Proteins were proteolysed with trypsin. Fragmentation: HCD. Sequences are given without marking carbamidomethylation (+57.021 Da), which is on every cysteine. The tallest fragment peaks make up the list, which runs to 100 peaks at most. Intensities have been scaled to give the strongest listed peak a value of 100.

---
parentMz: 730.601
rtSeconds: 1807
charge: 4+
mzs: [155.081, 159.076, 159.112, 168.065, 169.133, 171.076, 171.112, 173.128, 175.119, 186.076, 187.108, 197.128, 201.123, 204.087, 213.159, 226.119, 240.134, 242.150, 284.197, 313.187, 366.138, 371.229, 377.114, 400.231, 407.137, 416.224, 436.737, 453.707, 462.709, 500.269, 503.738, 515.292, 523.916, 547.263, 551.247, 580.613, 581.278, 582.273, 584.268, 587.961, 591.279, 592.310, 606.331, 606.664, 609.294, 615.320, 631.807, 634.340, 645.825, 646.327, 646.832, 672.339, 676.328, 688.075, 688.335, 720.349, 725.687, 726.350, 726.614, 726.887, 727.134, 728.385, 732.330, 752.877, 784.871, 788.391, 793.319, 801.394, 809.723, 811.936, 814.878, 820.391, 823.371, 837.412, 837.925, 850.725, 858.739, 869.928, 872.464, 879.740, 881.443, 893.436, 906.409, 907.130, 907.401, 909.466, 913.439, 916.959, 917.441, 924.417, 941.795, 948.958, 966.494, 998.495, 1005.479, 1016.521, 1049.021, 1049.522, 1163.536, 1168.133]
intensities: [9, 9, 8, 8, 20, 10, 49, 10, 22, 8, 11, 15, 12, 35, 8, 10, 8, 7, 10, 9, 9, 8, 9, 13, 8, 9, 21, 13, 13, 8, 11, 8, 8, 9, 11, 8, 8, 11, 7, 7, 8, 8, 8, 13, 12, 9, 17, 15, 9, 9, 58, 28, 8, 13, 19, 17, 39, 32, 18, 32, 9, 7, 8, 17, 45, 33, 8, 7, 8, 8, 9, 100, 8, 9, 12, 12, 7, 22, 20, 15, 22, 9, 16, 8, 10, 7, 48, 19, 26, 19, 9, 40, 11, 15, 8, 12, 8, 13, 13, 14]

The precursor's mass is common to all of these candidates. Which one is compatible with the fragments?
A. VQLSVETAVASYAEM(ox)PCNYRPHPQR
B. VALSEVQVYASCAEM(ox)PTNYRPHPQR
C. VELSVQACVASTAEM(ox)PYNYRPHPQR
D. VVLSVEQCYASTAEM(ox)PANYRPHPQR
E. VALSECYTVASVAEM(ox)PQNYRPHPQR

(E)

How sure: high
Peak annotations: y1 = 175.119, y3 = 400.231, y5 = 634.340, y10++ = 646.832, y11++ = 720.349, y12++ = 784.871, y13++ = 820.391, y13+++ = 547.263, y14++ = 869.928, y15++ = 913.439, y15+++ = 609.294, y16++ = 948.958, y17++ = 998.495, y18++ = 1049.021, y23++++ = 688.075, b2 = 171.112, b3 = 284.197, b4 = 371.229, b5 = 500.269, b7 = 823.371, b8 = 924.417, y12-CH4SO++ = 752.877, y13-CH4SO++ = 788.391, y14-CH4SO++ = 837.925, y15-CH4SO++ = 881.443, y16-CH4SO++ = 916.959, y17-CH4SO++ = 966.494, b8-H2O = 906.409, b9-H2O = 1005.479, b11-H2O = 1163.536, precursor-NH3++++ = 726.350, internal-SEC = 377.114, y18++ iso1 = 1049.522